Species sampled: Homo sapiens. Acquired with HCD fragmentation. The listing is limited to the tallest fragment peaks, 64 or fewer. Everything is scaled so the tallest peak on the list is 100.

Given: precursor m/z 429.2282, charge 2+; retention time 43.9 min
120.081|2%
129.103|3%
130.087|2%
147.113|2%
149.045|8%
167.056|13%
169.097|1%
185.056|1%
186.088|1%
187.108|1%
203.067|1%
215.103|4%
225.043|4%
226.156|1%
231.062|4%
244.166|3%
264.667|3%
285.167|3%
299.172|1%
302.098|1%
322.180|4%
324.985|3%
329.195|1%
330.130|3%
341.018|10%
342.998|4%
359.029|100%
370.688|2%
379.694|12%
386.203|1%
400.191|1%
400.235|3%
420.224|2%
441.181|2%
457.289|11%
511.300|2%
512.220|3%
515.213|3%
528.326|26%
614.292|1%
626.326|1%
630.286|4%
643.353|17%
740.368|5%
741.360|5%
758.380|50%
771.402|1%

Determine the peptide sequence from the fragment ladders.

Precursor: m/z 429.2282; charge: 2+; neutral mass: 856.442 Da.

In the y series, reading runs from the C-terminus and begins at water plus a proton (19.018):
y1 147.113: +128.095 = K
y2 244.166: +97.053 = P
y4 457.289: +213.123 = a mass that would fit G + R, or N + V
y5 528.326: +71.037 = A
y6 643.353: +115.027 = D
y7 758.380: +115.027 = maybe D
Final y -> MH+: 99.07 = V

Start at 1.007 (a proton) and follow the b series from the N-terminus:
b2 215.103: +214.096 = a mass that would fit D + V
b3 330.130: +115.027 = D
b(n) 614.292: +284.162 = a mass that would fit Q + R
Last b ion to whole peptide (MH+, less water): 225.15 = a mass that would fit K + P

The steps fix V[gap 115.027]DA[gap 213.123]PK, where a mass stands for residues that they leave open.

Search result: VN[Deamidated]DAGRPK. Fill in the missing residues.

- N[Deamidated]: calculated 115.027, observed 115.027
- GR: calculated 213.123, observed 213.123
The peptide's calculated mass is 856.440 Da.

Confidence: confident
Peak identities:
129.103	y1-H2O
130.087	y1-NH3
147.113	y1
187.108	a2
203.067	int. N[Deamidated]D-CO
215.103	b2
226.156	y2-H2O
231.062	int. N[Deamidated]D
244.166	y2
264.667	y5^2
285.167	int. AGR
302.098	int. N[Deamidated]DA
322.180	y6^2
330.130	b3
370.688	y7-H2O^2
379.694	y7^2
400.191	int. DAGR
420.224	precursor-H2O^2
457.289	y4
511.300	y5-NH3
528.326	y5
614.292	b6
626.326	y6-NH3
643.353	y6
740.368	y7-H2O
741.360	y7-NH3
758.380	y7